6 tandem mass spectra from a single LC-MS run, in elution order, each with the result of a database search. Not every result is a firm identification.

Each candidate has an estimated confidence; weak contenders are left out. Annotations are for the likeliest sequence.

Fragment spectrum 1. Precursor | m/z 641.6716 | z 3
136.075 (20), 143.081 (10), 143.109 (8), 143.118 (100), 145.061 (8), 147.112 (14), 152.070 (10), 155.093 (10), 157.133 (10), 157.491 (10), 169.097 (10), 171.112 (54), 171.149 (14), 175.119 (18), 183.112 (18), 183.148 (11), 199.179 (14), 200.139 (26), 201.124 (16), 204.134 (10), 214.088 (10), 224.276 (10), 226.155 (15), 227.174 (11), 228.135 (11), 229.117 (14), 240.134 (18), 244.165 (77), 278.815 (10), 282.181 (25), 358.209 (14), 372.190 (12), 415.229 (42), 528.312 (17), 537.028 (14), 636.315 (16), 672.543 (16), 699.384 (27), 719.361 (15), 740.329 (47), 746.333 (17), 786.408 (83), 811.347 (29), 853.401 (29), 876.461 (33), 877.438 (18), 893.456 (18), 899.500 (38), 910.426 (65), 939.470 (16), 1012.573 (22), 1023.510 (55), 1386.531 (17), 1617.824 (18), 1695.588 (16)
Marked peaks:
- 147.112: y1+ +K
- 244.165: y2+ +P
- 358.209: y3+ +N
- 415.229: y4+ +G
- 528.312: y5+ +I
- 699.384: y7+ +GN
- 786.408: y8+ +S
- 899.500: y9+ +L
- 1012.573: y10+ +I
- 171.112: b2+ +AV
- 811.347: b8+
- 910.426: b9+ +V
- 1023.510: b10+ +I
- 226.155: y2-H2O+
- 143.118: a2+
- 145.061: internal SG
- 183.112: internal VT-H2O
- 199.179: internal IL-CO
- 200.139: internal NI-CO
- 201.124: internal VT
- 227.174: internal IL
- 228.135: internal NI
- 229.117: internal EV
- 372.190: internal LSGN
Rank 1: AVTTDGHEVILSGNIGNPK at M+1 (99%)
Molecular formula: C82H136N24O29; Explained intensity: 61%; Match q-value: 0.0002; Protein: Phosphoenolpyruvate-protein phosphotransferase (ptsP, E6MJ15)

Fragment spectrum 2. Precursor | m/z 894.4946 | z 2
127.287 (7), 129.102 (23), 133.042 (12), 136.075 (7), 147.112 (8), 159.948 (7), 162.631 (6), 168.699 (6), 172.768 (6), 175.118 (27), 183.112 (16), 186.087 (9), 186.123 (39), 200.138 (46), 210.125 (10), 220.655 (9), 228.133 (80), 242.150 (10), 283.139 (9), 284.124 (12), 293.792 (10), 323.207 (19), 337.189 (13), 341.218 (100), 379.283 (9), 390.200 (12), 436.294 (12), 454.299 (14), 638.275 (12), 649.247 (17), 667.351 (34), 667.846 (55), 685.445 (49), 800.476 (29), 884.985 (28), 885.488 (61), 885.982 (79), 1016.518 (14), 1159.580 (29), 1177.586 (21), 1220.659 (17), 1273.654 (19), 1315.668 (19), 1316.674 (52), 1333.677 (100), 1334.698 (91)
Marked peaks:
- 175.118: y1+ +R
- 685.445: y6+
- 800.476: y7+ +D
- 1333.677: y12+
- 667.351: y12++
- 228.133: b2+ +QV
- 341.218: b3+ +L
- 454.299: b4+ +I
- 1315.668: y12-H2O+
- 1316.674: y12-NH3+
- 210.125: b2-H2O+
- 323.207: b3-H2O+
- 436.294: b4-H2O+
- 200.138: a2+
- 884.985: prec-H2O++
- 885.488: prec-NH3++
- 242.150: internal VAA
- 649.247: internal PGYTDD
- 136.075: Imm-Y
Rank 1: QVLIPGYTDDVAALRR at M+1 (90%)
Molecular formula: C79H131N23O24; Explained intensity: 56%; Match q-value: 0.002; Protein: Pyruvate formate-lyase-activating enzyme (pflA, E6MHQ7)

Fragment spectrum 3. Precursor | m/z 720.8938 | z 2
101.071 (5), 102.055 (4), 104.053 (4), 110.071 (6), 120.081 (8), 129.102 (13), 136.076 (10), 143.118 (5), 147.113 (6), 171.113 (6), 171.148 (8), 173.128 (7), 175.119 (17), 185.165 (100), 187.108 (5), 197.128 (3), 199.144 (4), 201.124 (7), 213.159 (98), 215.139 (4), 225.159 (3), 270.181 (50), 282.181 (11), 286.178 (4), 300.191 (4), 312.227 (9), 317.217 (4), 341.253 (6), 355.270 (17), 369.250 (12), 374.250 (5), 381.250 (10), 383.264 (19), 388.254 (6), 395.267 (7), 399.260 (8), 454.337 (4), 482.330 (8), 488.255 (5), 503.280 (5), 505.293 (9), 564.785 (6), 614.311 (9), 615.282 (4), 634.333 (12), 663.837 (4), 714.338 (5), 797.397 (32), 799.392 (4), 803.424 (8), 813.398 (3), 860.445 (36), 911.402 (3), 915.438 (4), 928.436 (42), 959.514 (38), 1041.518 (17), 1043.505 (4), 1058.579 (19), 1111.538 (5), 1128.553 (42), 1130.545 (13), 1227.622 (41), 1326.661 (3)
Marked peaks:
- 175.119: y1+ +R
- 374.250: y3+ +AK
- 505.293: y4+ +M
- 634.333: y5+ +E
- 797.397: y6+ +Y
- 928.436: y7+ +M
- 1041.518: y8+ +L
- 1128.553: y9+ +S
- 564.785: y9++
- 1227.622: y10+ +V
- 614.311: y10++
- 213.159: b2+ +IV
- 312.227: b3+ +V
- 399.260: b4+ +S
- 911.402: y7-NH3+
- 381.250: b4-H2O+
- 185.165: a2+
- 171.148: internal VV-CO
- 173.128: internal SL-CO
- 187.108: internal VS
- 199.144: internal VV
- 201.124: internal SL
- 282.181: internal VSL-H2O
- 286.178: internal VVS
- 300.191: internal VSL
- 102.055: Imm-E
- 104.053: Imm-M
- 136.076: Imm-Y
Rank 1: IVVSLMYEMAKR at M+1 (99%)
Molecular formula: C64H110N16O17S2; Explained intensity: 60%; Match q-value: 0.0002; Protein: Acetyl-CoA acetyltransferase (HMP0721_1667, E6MHW2)

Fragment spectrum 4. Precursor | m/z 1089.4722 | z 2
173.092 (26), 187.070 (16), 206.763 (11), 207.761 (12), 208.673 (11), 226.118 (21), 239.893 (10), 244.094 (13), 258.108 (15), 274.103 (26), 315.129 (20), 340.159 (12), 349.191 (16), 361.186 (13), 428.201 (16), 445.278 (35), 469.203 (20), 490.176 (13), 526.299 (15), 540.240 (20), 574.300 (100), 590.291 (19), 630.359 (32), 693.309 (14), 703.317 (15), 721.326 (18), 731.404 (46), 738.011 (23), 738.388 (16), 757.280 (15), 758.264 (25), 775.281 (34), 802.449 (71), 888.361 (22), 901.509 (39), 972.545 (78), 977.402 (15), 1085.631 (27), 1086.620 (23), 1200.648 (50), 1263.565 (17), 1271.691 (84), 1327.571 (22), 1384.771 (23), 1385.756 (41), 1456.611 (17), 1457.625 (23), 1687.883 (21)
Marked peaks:
- 349.191: y3+ +MAK
- 574.300: y5+ +PQ
- 1327.571: y10+
- 1456.611: y11+ +E
- 173.092: b2+ +TA
- 721.326: b8+
- 226.118: b3-H2O+
- 340.159: b5-H2O+
- 469.203: b6-H2O+
- 540.240: b7-H2O+
- 703.317: b8-H2O+
- 244.094: internal GGE
- 258.108: internal GEA
- 315.129: internal AGGE
- 1457.625: y11+ iso1
Rank 1: TAAGGEAYEWQEM[Oxidation]YPQMAK at M+1 (80%); or TAAGGEAYEW[Oxidation]QEMYPQMAK at M+1 (10%)
Same sequence; the site is what is uncertain.
Protein: Rubrerythrin (HMP0721_1894, E6MIQ9)

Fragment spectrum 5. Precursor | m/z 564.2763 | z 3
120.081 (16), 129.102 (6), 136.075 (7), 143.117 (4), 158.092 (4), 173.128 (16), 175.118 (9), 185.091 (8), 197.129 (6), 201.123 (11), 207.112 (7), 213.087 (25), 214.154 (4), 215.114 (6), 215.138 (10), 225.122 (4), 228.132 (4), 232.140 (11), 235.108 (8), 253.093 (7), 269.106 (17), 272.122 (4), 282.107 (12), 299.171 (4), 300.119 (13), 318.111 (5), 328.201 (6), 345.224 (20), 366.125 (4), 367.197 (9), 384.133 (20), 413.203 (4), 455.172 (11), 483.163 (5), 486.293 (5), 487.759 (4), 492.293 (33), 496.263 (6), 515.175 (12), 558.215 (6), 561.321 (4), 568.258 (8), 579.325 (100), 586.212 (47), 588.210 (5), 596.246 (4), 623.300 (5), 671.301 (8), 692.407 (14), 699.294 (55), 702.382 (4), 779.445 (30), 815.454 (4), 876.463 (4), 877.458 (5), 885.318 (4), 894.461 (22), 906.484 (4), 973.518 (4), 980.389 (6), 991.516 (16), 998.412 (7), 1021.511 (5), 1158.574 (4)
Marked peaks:
- 175.118: y1+ +R
- 232.140: y2+ +G
- 345.224: y3+ +I
- 492.293: y4+ +F
- 579.325: y5+ +S
- 692.407: y6+ +L
- 779.445: y7+ +S
- 894.461: y8+ +D
- 991.516: y9+ +P
- 496.263: y9++
- 269.106: b2+ +MH
- 384.133: b3+ +D
- 515.175: b4+ +M
- 586.212: b5+ +A
- 699.294: b6+ +L
- 998.412: b9+ +PDS
- 158.092: y1-NH3+
- 215.114: y2-NH3+
- 328.201: y3-NH3+
- 876.463: y8-H2O+
- 973.518: y9-H2O+
- 366.125: b3-H2O+
- 980.389: b9-H2O+
- 558.215: a5+
- 671.301: a6+
- 173.128: internal SL-CO
- 185.091: internal PD-CO
- 201.123: internal SL
- 207.112: internal SF-CO
- 213.087: internal PD
- 235.108: internal SF
- 253.093: internal HD
- 282.107: internal PDS-H2O
- 300.119: internal PDS
- 318.111: internal DMA
- 413.203: internal LPDS
- 455.172: internal HDMA
- 120.081: Imm-F
- 877.458: y8-H2O+ iso1
Rank 1: MHDMALPDSLSFIGR at M+1 (99%)
Molecular formula: C73H116N20O22S2; Explained intensity: 83%; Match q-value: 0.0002; Protein: D-3-phosphoglycerate dehydrogenase (pdxB, E6MGE4)

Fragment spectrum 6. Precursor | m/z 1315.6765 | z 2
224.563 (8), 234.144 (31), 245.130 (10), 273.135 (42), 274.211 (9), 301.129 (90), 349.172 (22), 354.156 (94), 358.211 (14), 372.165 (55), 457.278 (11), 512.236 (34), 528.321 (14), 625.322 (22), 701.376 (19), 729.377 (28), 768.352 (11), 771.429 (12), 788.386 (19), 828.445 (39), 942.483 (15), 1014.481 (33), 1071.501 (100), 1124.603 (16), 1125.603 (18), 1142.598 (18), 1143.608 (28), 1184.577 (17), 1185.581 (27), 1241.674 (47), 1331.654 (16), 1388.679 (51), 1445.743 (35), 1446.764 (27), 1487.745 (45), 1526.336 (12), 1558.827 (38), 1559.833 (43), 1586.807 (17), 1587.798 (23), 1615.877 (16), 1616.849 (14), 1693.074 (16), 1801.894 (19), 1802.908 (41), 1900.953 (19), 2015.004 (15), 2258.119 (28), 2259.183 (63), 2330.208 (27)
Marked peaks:
- 234.144: y2+ +SK
- 349.172: y3+ +D
- 512.236: y4+ +Y
- 625.322: y5+ +L
- 788.386: y6+ +Y
- 1014.481: y8+ +PE
- 1071.501: y9+ +G
- 1184.577: y10+ +I
- 1331.654: y11+ +F
- 1388.679: y12+ +G
- 1487.745: y13+ +V
- 1586.807: y14+ +V
- 1801.894: y16+ +NT
- 1900.953: y17+ +V
- 301.129: b2+ +HY
- 372.165: b3+ +A
- 729.377: b6+ +PFL
- 828.445: b7+ +V
- 942.483: b8+ +N
- 1142.598: b10+ +TV
- 1241.674: b11+ +V
- 1445.743: b13+ +GF
- 1558.827: b14+ +I
- 1615.877: b15+ +G
- 354.156: b3-H2O+
- 1124.603: b10-H2O+
- 273.135: a2+
- 701.376: a6+
- 245.130: internal PF
- 358.211: internal PFL
- 457.278: internal PFLV
- 1125.603: b10-H2O+ iso1
- 1143.608: b10+ iso1
- 1185.581: y10+ iso1
- 1559.833: b14+ iso1
- 1587.798: y14+ iso1
- 1802.908: y16+ iso1
Rank 1: HYAPFLVNTVVGFIGPEYLYDSK at M+1 (99%)
Molecular formula: C127H181N27O34; Explained intensity: 83%; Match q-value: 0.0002; Protein: Ethanolamine ammonia-lyase large subunit (eutB, E6MIA1)

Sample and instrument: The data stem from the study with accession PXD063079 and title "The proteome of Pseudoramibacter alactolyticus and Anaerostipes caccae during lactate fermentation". The study's record names Anaerostipes caccae and Pseudoramibacter alactolyticus. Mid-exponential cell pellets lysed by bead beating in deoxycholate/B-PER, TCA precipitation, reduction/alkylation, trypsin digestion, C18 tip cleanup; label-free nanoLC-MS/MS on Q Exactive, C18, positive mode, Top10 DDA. The peptides come from proteins digested with trypsin. Instrument used: Q Exactive. Fragmentation used: HCD.